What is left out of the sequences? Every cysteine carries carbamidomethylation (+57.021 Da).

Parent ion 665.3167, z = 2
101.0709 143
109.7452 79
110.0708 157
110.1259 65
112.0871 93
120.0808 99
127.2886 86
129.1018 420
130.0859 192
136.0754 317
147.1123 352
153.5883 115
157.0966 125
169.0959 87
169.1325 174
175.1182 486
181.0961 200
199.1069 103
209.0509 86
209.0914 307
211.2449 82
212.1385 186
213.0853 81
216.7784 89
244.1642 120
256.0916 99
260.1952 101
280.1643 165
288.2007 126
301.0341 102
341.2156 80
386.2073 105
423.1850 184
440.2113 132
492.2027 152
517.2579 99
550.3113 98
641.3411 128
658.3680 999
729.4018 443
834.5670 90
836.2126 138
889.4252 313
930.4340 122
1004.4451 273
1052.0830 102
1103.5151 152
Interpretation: EPVDCAPCLLR
Match probability: 99%
Not ruled out: n/a
PTMs: only the fixed ones; Molecular formula: C55H92N16O18S2; Calculated mass: 1328.6217 Da; Precursor error: -2.1 ppm; Explained intensity: 43%; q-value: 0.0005; Taxon: Nitrospira moscoviensis; Residues whose order the peaks leave open: E1-P2, P7-L9
Fragment ions:
658.3680	y5
175.1182	y1
729.4018	y6
889.4252	y7
209.0914	b2-H2O
1004.4451	y8
423.1850	b4-H2O
1103.5151	y9
641.3411	y5-NH3
288.2007	y2
199.1069	a2
112.0871	Imm-R-NH3

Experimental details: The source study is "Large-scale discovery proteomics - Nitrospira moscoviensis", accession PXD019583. The material is from Nitrospira moscoviensis. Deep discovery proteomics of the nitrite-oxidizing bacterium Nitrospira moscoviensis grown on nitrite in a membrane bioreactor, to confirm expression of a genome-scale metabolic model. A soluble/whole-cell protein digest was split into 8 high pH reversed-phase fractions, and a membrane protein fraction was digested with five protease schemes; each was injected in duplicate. Sample conditions: run type: fraction series; strain: M-1; genome: NZ_CP011801.1; material: cells; medium: NOB mineral salts medium with nitrite; setting: membrane bioreactor, steady state; extract: soluble protein fraction, high pH reversed-phase fractionated; fraction: high pH fraction 3. The proteins underwent trypsin digestion. Spectra were acquired on Q Exactive.